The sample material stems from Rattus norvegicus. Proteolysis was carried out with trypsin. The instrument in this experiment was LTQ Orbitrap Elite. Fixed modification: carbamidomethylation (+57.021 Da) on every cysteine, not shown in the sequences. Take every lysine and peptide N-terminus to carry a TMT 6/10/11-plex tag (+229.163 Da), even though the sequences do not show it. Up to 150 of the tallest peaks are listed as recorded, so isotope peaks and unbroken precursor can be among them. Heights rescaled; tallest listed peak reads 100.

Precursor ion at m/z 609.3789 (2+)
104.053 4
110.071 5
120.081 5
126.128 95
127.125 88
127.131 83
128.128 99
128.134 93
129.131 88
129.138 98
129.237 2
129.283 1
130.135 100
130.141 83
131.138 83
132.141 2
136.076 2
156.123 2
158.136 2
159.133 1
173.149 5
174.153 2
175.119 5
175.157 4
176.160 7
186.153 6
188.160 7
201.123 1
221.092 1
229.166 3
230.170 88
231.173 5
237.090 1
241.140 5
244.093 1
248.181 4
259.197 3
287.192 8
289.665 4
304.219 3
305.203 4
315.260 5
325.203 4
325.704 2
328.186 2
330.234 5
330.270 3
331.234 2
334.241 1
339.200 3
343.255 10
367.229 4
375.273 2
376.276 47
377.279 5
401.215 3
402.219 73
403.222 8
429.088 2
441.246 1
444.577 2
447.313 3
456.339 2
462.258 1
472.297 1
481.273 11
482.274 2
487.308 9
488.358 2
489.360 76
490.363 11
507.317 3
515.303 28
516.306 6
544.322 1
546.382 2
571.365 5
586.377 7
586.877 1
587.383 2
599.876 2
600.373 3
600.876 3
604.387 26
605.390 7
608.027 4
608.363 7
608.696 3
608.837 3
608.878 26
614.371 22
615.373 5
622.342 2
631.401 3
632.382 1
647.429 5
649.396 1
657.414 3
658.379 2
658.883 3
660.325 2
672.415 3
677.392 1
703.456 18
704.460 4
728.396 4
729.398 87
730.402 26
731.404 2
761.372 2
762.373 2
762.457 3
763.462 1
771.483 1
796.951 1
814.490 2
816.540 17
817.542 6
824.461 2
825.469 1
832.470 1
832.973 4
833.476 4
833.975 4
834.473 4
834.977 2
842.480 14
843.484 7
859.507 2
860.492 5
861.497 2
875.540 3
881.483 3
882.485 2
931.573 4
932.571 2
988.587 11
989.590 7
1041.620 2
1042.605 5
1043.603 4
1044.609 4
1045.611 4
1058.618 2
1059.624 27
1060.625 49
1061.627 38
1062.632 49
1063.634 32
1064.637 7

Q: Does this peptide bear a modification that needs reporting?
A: Negative.

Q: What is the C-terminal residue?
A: K, that is, lysine.

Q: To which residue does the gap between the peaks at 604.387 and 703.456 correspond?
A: The gap equals 99.069 and corresponds to valine (V), which has a residue mass of 99.068.

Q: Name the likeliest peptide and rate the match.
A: {"GDIVDIK": "99%"}

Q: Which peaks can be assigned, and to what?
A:
ion	m/z
reporter ion	126.128
reporter ion	127.125
reporter ion	127.131
reporter ion	128.128
reporter ion	128.134
reporter ion	129.131
reporter ion	129.138
reporter ion	130.135
reporter ion	130.141
reporter ion	131.138
reporter ion+i	132.141
intact tag	230.170
intact tag+i	231.173
a1	259.197
b1	287.192
int DIV	328.186
y1	376.276
y1+i	377.279
b2	402.219
b2+i	403.222
a3	487.308
y2	489.360
y2+i	490.363
b3	515.303
b3+i	516.306
y3-H2O	586.377
y3-H2O+i	587.383
parent-H2O(2+)	600.373
parent-H2O(2+)+i	600.876
y3	604.387
y3+i	605.390
b4	614.371
b4+i	615.373
y4	703.456
y4+i	704.460
b5	729.398
b5+i	730.402
b5+2i	731.404
a6	814.490
y5	816.540
y5+i	817.542
b6	842.480
b6+i	843.484
y6	931.573
y6+i	932.571

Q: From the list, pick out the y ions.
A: y1, y2, y3, y4, y5 and y6.